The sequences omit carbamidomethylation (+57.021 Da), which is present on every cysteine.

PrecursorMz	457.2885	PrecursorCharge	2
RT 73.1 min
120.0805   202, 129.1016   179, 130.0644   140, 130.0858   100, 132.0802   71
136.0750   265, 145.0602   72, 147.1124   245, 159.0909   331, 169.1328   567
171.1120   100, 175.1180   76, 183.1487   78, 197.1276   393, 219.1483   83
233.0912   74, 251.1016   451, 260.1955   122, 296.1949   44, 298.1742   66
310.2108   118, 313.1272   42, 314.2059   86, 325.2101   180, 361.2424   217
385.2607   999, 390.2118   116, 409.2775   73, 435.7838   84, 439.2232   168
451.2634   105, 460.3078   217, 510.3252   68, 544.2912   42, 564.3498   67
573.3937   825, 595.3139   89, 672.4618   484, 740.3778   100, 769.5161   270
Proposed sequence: [+43.0058]-TPVIVTLK
Confidence in the match: 99%
Other candidates: n/a
Modifications: carbamylation on the N-terminus
Monoisotopic mass: 912.5644 Da
Mass error: -2.2 ppm
Share of listed intensity explained: 63%
Backbone bonds with an ion: 7 of 7
Protein: Hypoxia up-regulated protein 1 (HYOU1, Q9Y4L1)
Position in protein: 68-75
Neutral mass: 912.562 Da
Order not shown by the fragments: none
Peaks accounted for: 129.1016 y1-H2O, 130.0858 y1-NH3, 145.0602 b1, 147.1124 y1, 169.1328 internal-PV-CO, 197.1276 internal-PV, 260.1955 y2, 296.1949 internal-IVT-H2O, 310.2108 internal-PVI, 314.2059 internal-IVT, 361.2424 y3, 385.2607 y7++, 409.2775 internal-PVIV, 460.3078 y4, 510.3252 internal-PVIVT, 573.3937 y5, 672.4618 y6, 769.5161 y7

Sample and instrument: Sample origin: Homo sapiens. Sample details: run type: fraction series; strain: HEK293; material: cells; dose: 1 mg peptide; fraction: 04. Cleavage enzyme: trypsin. MS/MS fragmentation: HCD.